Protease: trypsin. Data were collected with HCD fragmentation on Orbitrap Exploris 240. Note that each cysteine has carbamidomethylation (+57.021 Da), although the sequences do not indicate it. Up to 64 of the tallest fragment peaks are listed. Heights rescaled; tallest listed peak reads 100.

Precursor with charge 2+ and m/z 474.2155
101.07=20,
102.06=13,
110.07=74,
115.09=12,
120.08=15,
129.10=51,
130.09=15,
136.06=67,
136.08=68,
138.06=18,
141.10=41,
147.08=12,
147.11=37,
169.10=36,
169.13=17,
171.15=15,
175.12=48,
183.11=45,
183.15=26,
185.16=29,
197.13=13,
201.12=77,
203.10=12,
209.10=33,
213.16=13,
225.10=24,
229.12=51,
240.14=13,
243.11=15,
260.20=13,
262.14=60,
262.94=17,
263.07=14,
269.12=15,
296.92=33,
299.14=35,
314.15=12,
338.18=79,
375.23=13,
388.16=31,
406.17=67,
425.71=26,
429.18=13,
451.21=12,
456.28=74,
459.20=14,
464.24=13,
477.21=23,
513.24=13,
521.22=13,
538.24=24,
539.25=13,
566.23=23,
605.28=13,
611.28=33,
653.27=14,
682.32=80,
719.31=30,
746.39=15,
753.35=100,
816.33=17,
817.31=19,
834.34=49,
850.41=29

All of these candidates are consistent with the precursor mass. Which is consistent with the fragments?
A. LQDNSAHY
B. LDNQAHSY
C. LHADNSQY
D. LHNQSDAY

The answer is LDNQAHSY, option B.

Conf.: 0.98
Matched peaks: {"101.07": "imm(Q)", "110.07": "imm(H)", "136.08": "imm(Y)", "201.12": "a2", "229.12": "b2", "269.12": "y2", "314.15": "int(NQA)", "388.16": "y3-H2O", "406.17": "y3", "459.20": "y4-H2O", "477.21": "y4", "719.31": "y6", "816.33": "y7-H2O", "817.31": "y7-NH3", "834.34": "y7"}